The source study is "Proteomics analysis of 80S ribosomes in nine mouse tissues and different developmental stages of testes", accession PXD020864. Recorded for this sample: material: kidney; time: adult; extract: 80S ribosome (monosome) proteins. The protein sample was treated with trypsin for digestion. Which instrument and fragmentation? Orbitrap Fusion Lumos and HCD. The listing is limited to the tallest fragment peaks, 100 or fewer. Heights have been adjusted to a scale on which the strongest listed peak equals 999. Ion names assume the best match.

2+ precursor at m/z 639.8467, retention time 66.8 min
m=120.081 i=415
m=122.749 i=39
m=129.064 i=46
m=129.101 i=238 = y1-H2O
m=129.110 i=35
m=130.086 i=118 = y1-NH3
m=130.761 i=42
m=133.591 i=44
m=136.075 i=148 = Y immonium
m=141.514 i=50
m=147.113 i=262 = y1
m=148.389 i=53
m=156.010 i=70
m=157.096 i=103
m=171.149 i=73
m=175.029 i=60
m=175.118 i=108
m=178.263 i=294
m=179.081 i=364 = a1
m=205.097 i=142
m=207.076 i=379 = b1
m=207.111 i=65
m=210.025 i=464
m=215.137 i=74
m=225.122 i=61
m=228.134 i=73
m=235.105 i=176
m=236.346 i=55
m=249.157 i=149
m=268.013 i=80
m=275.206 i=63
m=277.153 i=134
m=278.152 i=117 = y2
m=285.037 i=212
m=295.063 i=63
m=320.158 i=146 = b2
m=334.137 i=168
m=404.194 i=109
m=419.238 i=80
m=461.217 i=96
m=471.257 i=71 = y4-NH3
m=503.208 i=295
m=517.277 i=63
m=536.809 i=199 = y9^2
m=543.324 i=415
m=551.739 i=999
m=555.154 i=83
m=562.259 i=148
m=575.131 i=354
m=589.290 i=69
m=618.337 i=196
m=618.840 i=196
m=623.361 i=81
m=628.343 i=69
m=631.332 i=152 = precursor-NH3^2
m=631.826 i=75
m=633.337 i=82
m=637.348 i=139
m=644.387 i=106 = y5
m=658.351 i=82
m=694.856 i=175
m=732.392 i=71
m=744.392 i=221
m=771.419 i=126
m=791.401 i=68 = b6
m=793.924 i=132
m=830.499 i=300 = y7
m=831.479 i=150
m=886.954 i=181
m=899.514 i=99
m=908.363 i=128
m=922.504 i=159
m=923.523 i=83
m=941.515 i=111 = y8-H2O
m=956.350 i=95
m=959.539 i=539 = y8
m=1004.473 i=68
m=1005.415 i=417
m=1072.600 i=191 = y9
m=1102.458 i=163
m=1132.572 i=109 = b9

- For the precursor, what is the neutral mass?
  1277.679 Da, i.e. (m/z − 1.00728) × 2.

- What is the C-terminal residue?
  K = lysine.

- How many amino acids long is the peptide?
  Its length is 10 residues.

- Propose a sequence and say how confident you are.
  1. [Carbamyl]-YLESVRPLMK - 85%
2. other - 15%

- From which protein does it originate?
  Carnitine O-palmitoyltransferase 1, liver isoform (Cpt1a, P97742), residues 186 to 195.

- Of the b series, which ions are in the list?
  b1, b2, b6 and b9.

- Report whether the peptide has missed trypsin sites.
  None present.

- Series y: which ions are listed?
  y1, y2, y5, y7, y8 and y9.